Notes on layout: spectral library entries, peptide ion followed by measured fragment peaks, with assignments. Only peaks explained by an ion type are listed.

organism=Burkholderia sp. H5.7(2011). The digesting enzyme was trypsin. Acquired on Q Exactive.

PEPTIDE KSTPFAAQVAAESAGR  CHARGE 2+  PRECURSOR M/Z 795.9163
(120.081 22) [immonium F]
(175.119 29) [y1]
(198.124 79) [b2-18]
(299.171 39) [b3-18]
(316.164 28) [int. PFA]
(317.180 98) [b3]
(390.209 46) [y4]
(519.247 24) [y5]
(590.289 33) [y6]
(661.325 100) [y7]
(680.352 40) [b14^2]
(760.399 76) [y8]
(888.457 35) [y9]
(959.494 86) [y10]
(1274.639 30) [y13]
Match confidence: firm

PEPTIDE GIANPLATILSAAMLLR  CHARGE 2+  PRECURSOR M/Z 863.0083
(143.117 21) [a2]
(171.113 44) [b2]
(175.119 16) [y1]
(201.122 14) [int. LS]
(674.396 18) [y6]
(761.425 47) [y7]
(874.515 100) [y8]
(987.585 53) [y9]
(1088.642 95) [y10]
(1159.681 90) [y11]
(1369.821 94) [y13]
Match confidence: firm